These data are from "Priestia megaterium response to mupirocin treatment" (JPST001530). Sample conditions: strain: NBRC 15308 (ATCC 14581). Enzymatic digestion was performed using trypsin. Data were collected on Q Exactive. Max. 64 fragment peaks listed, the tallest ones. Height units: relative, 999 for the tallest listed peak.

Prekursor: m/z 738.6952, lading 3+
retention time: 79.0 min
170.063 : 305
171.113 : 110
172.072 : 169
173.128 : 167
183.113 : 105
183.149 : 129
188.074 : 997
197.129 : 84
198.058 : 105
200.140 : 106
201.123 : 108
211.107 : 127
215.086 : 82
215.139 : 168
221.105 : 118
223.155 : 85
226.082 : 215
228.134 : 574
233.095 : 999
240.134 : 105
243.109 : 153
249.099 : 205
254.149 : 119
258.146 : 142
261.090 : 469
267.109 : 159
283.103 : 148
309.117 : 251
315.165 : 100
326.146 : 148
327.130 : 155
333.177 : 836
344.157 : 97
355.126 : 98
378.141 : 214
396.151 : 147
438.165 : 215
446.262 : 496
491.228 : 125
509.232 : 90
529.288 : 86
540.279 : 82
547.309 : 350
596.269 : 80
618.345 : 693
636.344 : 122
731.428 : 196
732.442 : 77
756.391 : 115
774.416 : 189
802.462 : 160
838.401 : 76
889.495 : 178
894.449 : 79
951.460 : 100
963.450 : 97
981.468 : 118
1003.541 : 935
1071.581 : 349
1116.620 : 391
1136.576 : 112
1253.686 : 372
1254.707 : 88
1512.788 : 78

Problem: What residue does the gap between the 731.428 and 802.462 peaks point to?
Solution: Spacing 71.034 -> alanine (A), residue mass 71.037.

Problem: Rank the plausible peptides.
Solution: MENGATVEEHINSAIATIGEK 99%

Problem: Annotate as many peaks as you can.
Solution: 333.177 (y(3)); 446.262 (y(4)); 547.309 (y(5)); 618.345 (y(6)); 731.428 (y(7)); 802.462 (y(8)); 889.495 (y(9)); 1003.541 (y(10)); 1116.620 (y(11)); 1253.686 (y(12)); 756.391 (y(14)²⁺); 261.090 (b(2)); 258.146 (y(2)-H2O); 315.165 (y(3)-H2O); 233.095 (a(2)); 171.113 (internal-IG); 172.072 (internal-NG); 173.128 (internal-TV-CO); 183.113 (internal-TV-H2O); 197.129 (internal-TI-H2O); 200.140 (internal-IN-CO); 201.123 (internal-TV); 215.139 (internal-TI); 228.134 (internal-IN); 243.109 (internal-NGA); 249.099 (internal-EH-H2O); 267.109 (internal-EH); 344.157 (internal-NGAT); 378.141 (internal-EEH-H2O); 396.151 (internal-EEH); 509.232 (internal-EEHI)